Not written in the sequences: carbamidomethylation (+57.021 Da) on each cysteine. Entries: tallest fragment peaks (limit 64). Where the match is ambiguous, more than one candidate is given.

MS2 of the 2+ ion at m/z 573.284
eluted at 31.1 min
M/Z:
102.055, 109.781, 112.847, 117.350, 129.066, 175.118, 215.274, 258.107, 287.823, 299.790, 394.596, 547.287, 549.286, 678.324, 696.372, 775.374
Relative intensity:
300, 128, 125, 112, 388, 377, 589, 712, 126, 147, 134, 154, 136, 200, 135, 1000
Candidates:
- AGELPMSAVDR: very strong
Formula: C47H80N14O17S
Backbone bonds with an ion: 6 of 10
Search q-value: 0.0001
Protein's organism: Mycobacterium tuberculosis
Residues whose order the peaks leave open: A1-G2, S7-D10
Peak identities: y1 175.118, y5 547.287, y6 678.324, y7 775.374, b2 129.066, b3 258.107, imm E 102.055

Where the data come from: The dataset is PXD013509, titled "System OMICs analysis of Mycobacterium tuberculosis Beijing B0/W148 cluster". The sample was obtained from Mycobacterium tuberculosis. Conditions of this sample: material: cells; medium: Middlebrook 7H9 with OADC; extract: whole-cell lysate, in-gel trypsin digest. Proteolysis: trypsin. The instrument was Q Exactive.